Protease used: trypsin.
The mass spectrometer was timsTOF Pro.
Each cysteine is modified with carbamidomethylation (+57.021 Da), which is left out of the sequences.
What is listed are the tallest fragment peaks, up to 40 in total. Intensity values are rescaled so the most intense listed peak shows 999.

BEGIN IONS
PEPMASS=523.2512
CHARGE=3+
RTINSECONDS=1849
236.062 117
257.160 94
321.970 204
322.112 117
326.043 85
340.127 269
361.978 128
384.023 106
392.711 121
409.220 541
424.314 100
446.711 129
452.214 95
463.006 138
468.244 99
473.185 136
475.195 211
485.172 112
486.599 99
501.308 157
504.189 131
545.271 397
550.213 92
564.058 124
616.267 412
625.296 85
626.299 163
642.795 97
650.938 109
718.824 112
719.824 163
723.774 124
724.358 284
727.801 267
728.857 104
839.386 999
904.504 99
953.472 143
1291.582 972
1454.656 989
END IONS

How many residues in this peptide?
It has 13 residues.

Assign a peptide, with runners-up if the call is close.
IYSDHIDVTDSFR
Match probability: 99%
Alternative assignments: none

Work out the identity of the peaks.
* 322.112 = int. SDH-18
* 340.127 = int. SDH
* 409.220 = y3
* 545.271 = y9(2+)
* 616.267 = b5
* 625.296 = y5
* 718.824 = y12-18(2+)
* 724.358 = y6
* 839.386 = y7
* 1291.582 = y11
* 1454.656 = y12

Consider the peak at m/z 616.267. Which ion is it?
The m/z 616.267 peak is b5, meaning the first 5 residues (IYSDH), charge 1+.

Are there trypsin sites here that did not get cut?
None.

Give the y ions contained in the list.
y3, y5, y6, y7, y9, y11 and y12.

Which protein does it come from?
LPS-assembly protein LptD (lptD, Q57E55), residues 113 to 125.